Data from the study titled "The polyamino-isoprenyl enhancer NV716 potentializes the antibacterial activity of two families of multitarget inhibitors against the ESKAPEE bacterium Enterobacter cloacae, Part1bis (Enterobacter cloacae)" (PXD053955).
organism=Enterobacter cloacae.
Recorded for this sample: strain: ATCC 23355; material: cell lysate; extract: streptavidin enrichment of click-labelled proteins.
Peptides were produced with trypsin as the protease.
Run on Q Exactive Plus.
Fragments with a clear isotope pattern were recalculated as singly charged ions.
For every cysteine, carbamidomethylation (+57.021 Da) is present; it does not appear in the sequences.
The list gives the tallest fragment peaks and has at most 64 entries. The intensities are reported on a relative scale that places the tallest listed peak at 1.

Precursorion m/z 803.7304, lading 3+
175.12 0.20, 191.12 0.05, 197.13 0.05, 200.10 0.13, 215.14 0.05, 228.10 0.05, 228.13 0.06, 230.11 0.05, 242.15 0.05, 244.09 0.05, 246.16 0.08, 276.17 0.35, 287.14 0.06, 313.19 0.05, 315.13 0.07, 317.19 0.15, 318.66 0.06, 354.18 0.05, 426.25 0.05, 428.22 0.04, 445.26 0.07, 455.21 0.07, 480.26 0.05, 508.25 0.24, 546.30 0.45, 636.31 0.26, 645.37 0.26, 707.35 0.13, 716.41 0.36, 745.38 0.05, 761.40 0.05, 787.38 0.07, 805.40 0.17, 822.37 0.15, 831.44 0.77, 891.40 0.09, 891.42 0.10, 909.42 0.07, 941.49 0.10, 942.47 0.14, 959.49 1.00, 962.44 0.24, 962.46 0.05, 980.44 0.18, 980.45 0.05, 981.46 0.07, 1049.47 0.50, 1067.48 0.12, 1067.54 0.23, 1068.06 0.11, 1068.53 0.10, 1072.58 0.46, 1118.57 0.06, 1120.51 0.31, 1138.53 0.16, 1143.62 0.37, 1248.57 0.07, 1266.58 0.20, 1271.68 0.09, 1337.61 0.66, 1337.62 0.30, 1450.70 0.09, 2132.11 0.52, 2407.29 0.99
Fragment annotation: y1+ +R 175.12 | y2+ +A 246.16 | y3+ +A 317.19 | y4+ +Q 445.26 | y5+ +T 546.30 | y6+ +V 645.37 | y7+ +A 716.41 | y8+ +D 831.44 | y9+ +Q 959.49 | y9++ 480.26 | y10+ +I 1072.58 | y11+ +A 1143.62 | y12+ +Q 1271.68 | b5+ 508.25 | b6+ +Q 636.31 | b6++ 318.66 | b7+ +A 707.35 | b7++ 354.18 | b8+ +D 822.37 | b9+ +S 909.42 | b9++ 455.21 | b10+ +A 980.44 | b11+ +S 1067.48 | b12+ +A 1138.53 | b13+ +Q 1266.58 | b14+ +A 1337.61 | b15+ +I 1450.70 | y9-H2O+ 941.49 | y9-NH3+ 942.47 | b9-H2O+ 891.40 | b10-H2O+ 962.44 | b11-H2O+ 1049.47 | b12-H2O+ 1120.51 | b13-H2O+ 1248.57 | int. QA 200.10 | int. TQ 230.11 | int. IQ 242.15 | int. QD 244.09 | int. SAQ 287.14 | int. AIQ 313.19 | int. QAD 315.13 | int. IQAD 428.22
Top candidate: HGEAIQADSASAQAIQDAVTQAAR, probability 0.99
Mods: none
Monoisotopic mass: 2408.1680 Da
Mass error: +0.6 ppm
Bonds covered: 19 of 23
Measured neutral mass: 2408.169 Da
Order not shown by the fragments: H1-I5